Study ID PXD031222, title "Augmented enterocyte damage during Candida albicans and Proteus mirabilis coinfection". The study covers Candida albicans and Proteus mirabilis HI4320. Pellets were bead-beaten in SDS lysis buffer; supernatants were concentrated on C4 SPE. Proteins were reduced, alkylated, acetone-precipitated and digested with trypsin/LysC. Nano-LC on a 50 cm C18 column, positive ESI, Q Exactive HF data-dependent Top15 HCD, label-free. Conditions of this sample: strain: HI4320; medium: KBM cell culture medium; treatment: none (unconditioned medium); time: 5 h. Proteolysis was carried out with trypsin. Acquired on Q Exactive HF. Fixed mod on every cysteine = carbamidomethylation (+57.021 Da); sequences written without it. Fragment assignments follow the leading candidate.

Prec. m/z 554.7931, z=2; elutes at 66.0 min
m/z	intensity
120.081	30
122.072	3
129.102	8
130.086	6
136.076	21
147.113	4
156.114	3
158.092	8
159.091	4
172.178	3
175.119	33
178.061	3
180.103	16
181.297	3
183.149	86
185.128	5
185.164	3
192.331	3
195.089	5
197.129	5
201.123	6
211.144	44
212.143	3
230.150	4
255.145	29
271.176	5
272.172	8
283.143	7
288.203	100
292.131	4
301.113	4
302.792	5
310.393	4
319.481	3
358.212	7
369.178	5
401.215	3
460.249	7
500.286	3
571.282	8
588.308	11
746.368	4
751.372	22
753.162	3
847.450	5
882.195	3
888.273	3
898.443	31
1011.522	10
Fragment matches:
- 175.119: y1 +R
- 288.203: y2 +I
- 460.249: y4 +GD
- 588.308: y5 +Q
- 751.372: y6 +Y
- 898.443: y7 +F
- 1011.522: y8 +L
- 211.144: b2 +PL
- 358.212: b3 +F
- 158.092: y1-NH3
- 271.176: y2-NH3
- 571.282: y5-NH3
- 183.149: a2
- 292.131: internal YQ
- 301.113: internal QGD
- 120.081: imm F
- 136.076: imm Y
Call: PLFYQGDIR - very high
Modified residues: none
Elemental formula: C52H77N13O14
Calculated mass: 1107.5713 Da
Precursor error: +0.3 ppm
Backbone bonds with an ion: 7 of 8
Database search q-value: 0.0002
Protein: UDP-glucose 4-epimerase (galE, B4F0A8)
Location: 52-60
Organism: Proteus mirabilis
Measured neutral mass: 1107.572 Da
Order not fixed by the main ion series: G6-D7